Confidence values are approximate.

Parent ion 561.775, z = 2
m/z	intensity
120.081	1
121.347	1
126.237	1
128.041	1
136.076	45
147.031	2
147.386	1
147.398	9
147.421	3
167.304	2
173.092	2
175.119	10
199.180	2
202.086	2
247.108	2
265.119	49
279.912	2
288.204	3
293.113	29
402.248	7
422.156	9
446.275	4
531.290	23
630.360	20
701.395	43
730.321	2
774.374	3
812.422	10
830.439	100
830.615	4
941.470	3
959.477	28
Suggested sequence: YEEAVENIR (confidence 0.99)
Elemental formula: C48H75N13O18 | Organism: Trichoplusia ni
Peak assignments:
Imm-Y: 136.076
y1: 175.119
a2: 265.119
y2: 288.204
b2: 293.113
y3: 402.248
b3: 422.156
y4: 531.290
y5: 630.360
y6: 701.395
y7-H2O: 812.422
y7: 830.439
y8-H2O: 941.470
y8: 959.477

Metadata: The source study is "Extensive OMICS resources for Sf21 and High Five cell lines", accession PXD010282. Organisms in this study: Spodoptera frugiperda and Trichoplusia ni. Conditions of this sample: strain: High Five; material: cells; extract: tryptic peptides, high pH reversed-phase prefractionated; method: MaxQuant Andromeda peak list, HCD FTMS. Digest: trypsin. Note that fragments of known charge are reported as if singly charged.